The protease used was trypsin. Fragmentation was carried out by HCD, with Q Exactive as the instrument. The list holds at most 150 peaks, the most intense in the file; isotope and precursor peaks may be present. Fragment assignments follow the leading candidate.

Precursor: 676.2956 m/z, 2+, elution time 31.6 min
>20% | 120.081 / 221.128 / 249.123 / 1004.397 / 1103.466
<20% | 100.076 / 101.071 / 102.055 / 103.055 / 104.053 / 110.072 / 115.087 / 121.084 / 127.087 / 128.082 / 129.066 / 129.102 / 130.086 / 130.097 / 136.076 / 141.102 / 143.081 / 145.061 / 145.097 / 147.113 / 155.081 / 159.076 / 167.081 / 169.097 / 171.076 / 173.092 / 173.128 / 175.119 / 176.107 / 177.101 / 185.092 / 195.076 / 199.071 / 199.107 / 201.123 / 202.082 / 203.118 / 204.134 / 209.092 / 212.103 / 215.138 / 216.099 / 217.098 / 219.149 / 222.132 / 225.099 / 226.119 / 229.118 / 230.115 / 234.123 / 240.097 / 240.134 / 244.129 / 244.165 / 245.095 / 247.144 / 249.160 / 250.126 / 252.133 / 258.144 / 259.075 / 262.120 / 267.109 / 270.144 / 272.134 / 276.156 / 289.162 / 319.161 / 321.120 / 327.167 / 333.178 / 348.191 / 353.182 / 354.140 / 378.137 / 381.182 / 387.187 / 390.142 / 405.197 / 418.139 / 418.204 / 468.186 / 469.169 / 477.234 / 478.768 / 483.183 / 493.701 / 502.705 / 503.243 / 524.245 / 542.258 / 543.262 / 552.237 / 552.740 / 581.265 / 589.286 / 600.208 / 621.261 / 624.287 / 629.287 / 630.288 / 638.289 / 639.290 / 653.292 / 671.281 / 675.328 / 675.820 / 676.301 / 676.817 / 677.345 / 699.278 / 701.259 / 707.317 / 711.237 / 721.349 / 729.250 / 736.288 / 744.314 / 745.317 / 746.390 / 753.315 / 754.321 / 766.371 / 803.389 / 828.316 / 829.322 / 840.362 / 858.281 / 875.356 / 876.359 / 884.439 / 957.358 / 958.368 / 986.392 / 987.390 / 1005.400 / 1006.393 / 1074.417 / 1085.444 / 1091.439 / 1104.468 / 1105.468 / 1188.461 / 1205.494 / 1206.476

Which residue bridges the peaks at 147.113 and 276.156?
Spacing 129.043 -> glutamate (E), residue mass 129.043.

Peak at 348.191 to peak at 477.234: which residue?
The separation is 129.043, consistent with glutamate (E) at residue mass 129.043.

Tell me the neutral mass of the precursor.
1350.577 Da, i.e. (m/z − 1.00728) × 2.

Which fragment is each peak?
y1 147.11; y2 276.16; y3 405.20; y4 542.26; y5 629.29; y6 744.31; y7 875.36; y8 1004.40; y8++ 502.71; y9 1103.47; y9++ 552.24; b2 249.12; b3 348.19; b4 477.23; y1-H2O 129.10; y1-NH3 130.09; y2-H2O 258.14; y3-H2O 387.19; y4-H2O 524.25; y8-H2O 986.39; y8-H2O++ 493.70; a2 221.13; internal-VE-CO 201.12; internal-FV-CO 219.15; internal-SH 225.10; internal-VE 229.12; internal-FV 247.14; internal-HE 267.11; internal-SHE 354.14; internal-DSHE 469.17; internal-SHEE 483.18; imm E 102.06; imm M 104.05; imm H 110.07; imm F 120.08; imm F 13C 121.08; a2 13C 222.13; b2 13C 250.13; y4 13C 543.26; y9++ 13C 552.74; y5 13C 630.29; y6 13C 745.32; y7 13C 876.36; y8-H2O 13C 987.39; y8 13C 1005.40; y9 13C 1104.47; y9 13C2 1105.47

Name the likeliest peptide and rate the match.
TFVEMDSHEEK
Conf.: 0.99
Also possible: -

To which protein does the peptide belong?
Coatomer subunit delta (deltaCOP, Q9W555), residues 132 to 142 (shared; other genes: 1).

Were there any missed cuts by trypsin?
There are none.